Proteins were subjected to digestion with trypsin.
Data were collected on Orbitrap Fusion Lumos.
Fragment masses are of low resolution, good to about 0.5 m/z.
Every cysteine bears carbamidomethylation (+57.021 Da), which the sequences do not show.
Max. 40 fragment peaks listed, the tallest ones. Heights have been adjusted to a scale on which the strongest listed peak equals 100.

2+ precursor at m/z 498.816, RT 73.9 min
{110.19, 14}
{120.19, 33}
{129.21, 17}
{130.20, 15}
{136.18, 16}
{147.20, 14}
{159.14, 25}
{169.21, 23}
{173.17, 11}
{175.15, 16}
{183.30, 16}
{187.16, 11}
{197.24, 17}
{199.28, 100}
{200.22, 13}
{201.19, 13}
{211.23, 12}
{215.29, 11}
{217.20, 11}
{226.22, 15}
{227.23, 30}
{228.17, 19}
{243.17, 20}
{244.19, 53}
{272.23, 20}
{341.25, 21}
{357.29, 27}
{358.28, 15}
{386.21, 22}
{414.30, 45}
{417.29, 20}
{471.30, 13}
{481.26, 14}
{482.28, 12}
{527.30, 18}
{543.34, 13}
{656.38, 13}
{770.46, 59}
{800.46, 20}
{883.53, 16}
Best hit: LINLWLPK
Confidence in the match: 99%
Other possibilities: none in contention
PTMs: none; Formula: C50H81N11O10; Theoretical neutral mass: 995.6168 Da; Intensity explained: 48%; Cleavages seen: 7 of 7; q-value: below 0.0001; Neutral mass: 995.617 Da
Annotation: y1 147.20, y2 244.19, y3 357.29, y4 543.34, y4++ 272.23, y5 656.38, y6 770.46, y7 883.53, b2 227.23, b3 341.25, y1-H2O 129.21, y2-H2O 226.22, a2 199.28, Imm-W 159.14